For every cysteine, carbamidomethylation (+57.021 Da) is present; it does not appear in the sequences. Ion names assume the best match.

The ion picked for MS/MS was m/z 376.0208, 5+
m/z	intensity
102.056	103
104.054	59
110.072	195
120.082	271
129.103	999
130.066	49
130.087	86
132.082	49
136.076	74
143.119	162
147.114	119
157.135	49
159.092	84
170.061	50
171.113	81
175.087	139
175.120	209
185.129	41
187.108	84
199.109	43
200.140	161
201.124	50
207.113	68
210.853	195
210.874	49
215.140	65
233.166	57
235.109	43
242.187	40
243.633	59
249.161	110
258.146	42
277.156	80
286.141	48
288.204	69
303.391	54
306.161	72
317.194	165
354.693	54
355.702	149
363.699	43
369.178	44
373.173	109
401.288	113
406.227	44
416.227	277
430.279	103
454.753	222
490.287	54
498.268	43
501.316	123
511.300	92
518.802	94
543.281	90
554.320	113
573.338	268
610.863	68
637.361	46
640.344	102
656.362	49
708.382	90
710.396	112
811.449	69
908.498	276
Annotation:
175.12  y1 +R
288.20  y2 +I
401.29  y3 +I
573.34  y5 +GD
710.40  y6 +H
355.70  y6++
811.45  y7 +T
406.23  y7++
908.50  y8 +P
454.75  y8++
518.80  y9++ +K
554.32  y10++ +A
610.86  y11++ +L
242.19  b2 +LK
243.63  b4++ +EN[+0.9840]
543.28  b5 +G
656.36  b6 +L
286.14  internal N[+0.9840]GL
373.17  internal KEN[+0.9840]
102.06  imm(E)
110.07  imm(H)
Match: LKEN[+0.9840]GLLAKPTHGDIIR (95%)
Mods: deamidation on N4; Theoretical neutral mass: 1875.0578 Da; Error: +5.2 ppm; Explained intensity: 35%; Backbone bonds with an ion: 13 of 16; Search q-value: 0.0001; Protein's organism: Drosophila melanogaster; Order taken from the database: L1-K2, E3-N4, G13-D14

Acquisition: Species sampled: Drosophila melanogaster. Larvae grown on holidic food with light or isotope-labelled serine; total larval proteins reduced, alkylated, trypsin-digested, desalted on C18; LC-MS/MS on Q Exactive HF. For digestion, trypsin was used. Fragmentation technique: HCD.